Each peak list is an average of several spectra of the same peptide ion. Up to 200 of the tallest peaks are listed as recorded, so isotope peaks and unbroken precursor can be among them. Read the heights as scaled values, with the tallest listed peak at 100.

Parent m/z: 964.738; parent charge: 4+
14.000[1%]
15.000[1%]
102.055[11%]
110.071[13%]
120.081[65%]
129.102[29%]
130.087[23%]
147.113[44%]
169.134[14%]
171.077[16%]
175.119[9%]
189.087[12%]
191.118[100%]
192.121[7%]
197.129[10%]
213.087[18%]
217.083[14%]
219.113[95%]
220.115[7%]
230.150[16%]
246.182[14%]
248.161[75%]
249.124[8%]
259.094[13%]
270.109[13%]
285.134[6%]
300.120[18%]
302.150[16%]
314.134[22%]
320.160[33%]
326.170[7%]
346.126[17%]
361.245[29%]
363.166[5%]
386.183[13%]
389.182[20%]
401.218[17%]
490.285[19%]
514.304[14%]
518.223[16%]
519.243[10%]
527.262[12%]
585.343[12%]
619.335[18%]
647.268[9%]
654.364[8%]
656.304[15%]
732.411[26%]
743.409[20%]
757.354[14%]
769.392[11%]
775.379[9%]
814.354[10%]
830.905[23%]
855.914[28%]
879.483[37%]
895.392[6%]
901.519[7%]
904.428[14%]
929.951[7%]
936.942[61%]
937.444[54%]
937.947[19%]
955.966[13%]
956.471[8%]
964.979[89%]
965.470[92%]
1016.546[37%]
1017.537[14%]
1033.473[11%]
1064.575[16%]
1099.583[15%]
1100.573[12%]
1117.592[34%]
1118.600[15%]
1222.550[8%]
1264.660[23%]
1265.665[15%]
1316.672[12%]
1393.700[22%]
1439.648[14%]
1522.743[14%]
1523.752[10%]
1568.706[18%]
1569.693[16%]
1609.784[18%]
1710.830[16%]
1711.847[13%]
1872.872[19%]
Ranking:
1. PVGFIASAIADGVTETEVLLPDGASEHDYSLRPSDVK: 0.90
Matched intensity: 30% | Cleavages seen: 13 of 36 | Protein: High-affinity zinc uptake system protein ZnuA (znuA, P39172) | Protein positions: 34-70 | Stretches of unproven order: P1-V2, G3-F4, S7-A8, I9-G12, V13-L20, P21-D22, G23-E26, H27-D28, S30-D35
Matched peaks: 147.113 -> y1, 246.182 -> y2, 901.519 -> y8, 1064.575 -> y9, 1316.672 -> y11, 830.905 -> y15^2, 1872.872 -> y17, 936.942 -> y17^2, 197.129 -> b2, 401.218 -> b4, 514.304 -> b5, 585.343 -> b6, 743.409 -> b8, 1099.583 -> b12, 129.102 -> y1-H2O, 130.087 -> y1-NH3, 654.364 -> b7-H2O, 169.134 -> a2, 270.109 -> int PDG, 300.120 -> int PSD, 326.170 -> int LPD, 102.055 -> immonium E, 110.071 -> immonium H, 120.081 -> immonium F, 937.444 -> y17^2 13C, 937.947 -> y17^2 13C2, 1100.573 -> b12 13C

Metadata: The sample was prepared from Escherichia coli. Fragmentation: HCD.